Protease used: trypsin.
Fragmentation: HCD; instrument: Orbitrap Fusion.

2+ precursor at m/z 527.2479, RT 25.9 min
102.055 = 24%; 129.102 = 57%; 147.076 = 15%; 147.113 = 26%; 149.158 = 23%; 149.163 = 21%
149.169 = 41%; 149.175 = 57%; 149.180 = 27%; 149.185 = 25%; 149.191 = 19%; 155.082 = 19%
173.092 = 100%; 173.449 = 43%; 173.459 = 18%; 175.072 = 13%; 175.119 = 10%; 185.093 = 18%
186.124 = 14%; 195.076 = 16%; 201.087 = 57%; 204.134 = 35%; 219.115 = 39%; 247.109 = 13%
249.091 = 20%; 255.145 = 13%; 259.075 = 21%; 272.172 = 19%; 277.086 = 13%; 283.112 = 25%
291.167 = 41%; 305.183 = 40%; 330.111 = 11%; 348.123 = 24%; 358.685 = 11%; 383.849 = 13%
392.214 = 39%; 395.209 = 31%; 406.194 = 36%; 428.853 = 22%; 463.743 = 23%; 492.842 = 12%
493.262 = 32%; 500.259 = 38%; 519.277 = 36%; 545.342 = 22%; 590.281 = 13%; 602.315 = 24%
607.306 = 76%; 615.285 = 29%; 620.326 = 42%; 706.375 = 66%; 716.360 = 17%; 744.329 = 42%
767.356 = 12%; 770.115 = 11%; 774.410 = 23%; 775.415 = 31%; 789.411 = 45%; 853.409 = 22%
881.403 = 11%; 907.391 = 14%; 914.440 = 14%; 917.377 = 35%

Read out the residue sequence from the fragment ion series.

Converting the precursor at m/z 527.2479 (2+) to neutral mass gives 1052.481 Da.

y series, C-terminal end first, starting from the mass of water plus a proton (19.018):
y1 147.113: +128.095 = K
y2 204.134: +57.021 = G
y3 305.183: +101.049 = T
y4 392.214: +87.031 = S
y5 493.262: +101.048 = T
y6 607.306: +114.044 = N
y7 706.375: +99.069 = V
y8 853.409: +147.034 = M(+15.99)
From: last y ion; to: whole peptide (MH+); difference: 200.08 = possibly A + E

b series read N-terminus first; origin at a proton (1.007):
b2 201.087: +200.080 = possibly A + E
b3 348.123: +147.036 = M(+15.99)
b? 907.391: +559.268 = a gap, left open
From the end of the b ladder to the whole peptide (MH+, less water): 128.09 = K

Sequence with mass gaps: {200.080}M(ox)VNTSTGK.

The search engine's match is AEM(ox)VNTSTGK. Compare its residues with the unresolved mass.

Gap 200.080 -> AE (200.080)
The peptide's calculated mass is 1052.481 Da.

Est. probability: 99%
Ions assigned: Imm-E 102.055 | y1-H2O 129.102 | y1 147.113 | a2 173.092 | y2-H2O 186.124 | b2 201.087 | y2 204.134 | y3 305.183 | b3-H2O 330.111 | b3 348.123 | y4 392.214 | y5 493.262 | y6-NH3 590.281 | y6 607.306 | y7 706.375 | y8-CH4SO 789.411 | y8 853.409 | b9 907.391
Apparently also in the isolation window: SSNM(ox)TLDSGK, charge 2, m/z 528.24; its peaks: b2 175.072 | y3 291.167 | y4 406.194 | y5 519.277 | y6 620.326 | y8 881.403